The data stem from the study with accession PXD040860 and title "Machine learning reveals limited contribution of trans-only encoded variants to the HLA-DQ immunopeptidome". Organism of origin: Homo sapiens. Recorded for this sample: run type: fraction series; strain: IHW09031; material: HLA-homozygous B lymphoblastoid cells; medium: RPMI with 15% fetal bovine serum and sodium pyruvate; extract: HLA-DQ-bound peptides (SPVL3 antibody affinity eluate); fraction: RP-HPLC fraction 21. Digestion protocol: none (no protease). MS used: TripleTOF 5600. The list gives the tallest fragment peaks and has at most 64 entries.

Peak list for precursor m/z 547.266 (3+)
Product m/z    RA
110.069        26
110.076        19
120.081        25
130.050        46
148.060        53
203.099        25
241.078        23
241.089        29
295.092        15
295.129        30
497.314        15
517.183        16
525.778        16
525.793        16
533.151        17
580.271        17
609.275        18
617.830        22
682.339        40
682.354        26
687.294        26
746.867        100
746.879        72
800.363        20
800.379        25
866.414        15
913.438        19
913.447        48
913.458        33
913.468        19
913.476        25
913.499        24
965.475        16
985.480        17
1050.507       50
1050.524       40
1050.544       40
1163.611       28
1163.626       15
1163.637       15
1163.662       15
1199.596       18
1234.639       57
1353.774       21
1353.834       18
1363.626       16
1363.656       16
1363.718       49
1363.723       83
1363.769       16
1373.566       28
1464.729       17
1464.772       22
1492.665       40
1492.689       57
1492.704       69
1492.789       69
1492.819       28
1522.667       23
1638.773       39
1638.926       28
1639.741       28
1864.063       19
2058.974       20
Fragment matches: 148.060 (y1) | 687.294 (b6) | 800.379 (b7) | 913.458 (b8) | 1050.524 (b9) | 525.778 (b9^2+) | 1163.611 (b10) | 1234.639 (b11) | 617.830 (b11^2+) | 1363.656 (b12) | 682.339 (b12^2+) | 1492.704 (b13) | 746.867 (b13^2+) | 130.050 (y1-H2O) | 1464.729 (a13) | 110.069 (immonium H)
Leading candidate: GNEKEEIIHIAEEE
Chance of being right: 99%
Formula: C69H110N18O28
Calculated mass: 1638.7737 Da
Matched intensity: 32%
Neutral mass: 1638.776 Da